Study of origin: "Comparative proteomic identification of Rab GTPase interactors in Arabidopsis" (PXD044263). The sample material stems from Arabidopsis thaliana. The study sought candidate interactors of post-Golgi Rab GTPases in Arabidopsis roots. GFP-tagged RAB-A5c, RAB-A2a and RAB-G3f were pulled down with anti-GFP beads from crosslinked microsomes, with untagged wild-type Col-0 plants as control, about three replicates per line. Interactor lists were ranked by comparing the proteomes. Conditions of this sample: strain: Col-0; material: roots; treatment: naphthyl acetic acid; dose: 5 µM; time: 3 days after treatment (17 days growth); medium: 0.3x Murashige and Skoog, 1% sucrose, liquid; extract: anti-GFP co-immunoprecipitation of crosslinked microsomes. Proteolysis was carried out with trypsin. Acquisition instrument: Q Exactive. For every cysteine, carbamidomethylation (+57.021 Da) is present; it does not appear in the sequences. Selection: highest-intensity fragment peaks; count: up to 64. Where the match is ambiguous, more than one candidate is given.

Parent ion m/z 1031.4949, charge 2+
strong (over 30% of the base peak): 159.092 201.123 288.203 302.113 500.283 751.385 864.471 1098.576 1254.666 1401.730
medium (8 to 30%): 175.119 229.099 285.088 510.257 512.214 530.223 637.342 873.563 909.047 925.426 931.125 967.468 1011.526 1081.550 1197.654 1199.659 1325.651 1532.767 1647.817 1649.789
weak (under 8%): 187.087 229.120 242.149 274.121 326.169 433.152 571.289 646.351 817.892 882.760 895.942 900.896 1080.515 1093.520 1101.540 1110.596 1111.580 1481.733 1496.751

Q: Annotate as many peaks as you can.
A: 175.12 = y1, 288.20 = y2, 500.28 = y4, 637.34 = y5, 751.39 = y6, 864.47 = y7, 1011.53 = y8, 1098.58 = y9, 1197.65 = y10, 1254.67 = y11, 1401.73 = y12, 1532.77 = y13, 1647.82 = y14, 229.12 = b2, 530.22 = b4, 1081.55 = y9-NH3, 512.21 = b4-H2O, 201.12 = a2, 274.12 = internal WD-CO, 302.11 = internal WD, 326.17 = internal PDL, 433.15 = internal WDM, 159.09 = Imm-W

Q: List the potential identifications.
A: EVWDMFGVSFINHPDLR, probability 99%

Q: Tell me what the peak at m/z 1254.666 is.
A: Identity of m/z 1254.666: y11 - the last 11 residues (GVSFINHPDLR), charge 1+.

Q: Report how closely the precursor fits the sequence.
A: theoretical_mz=1031.4962; error=-1.3 ppm.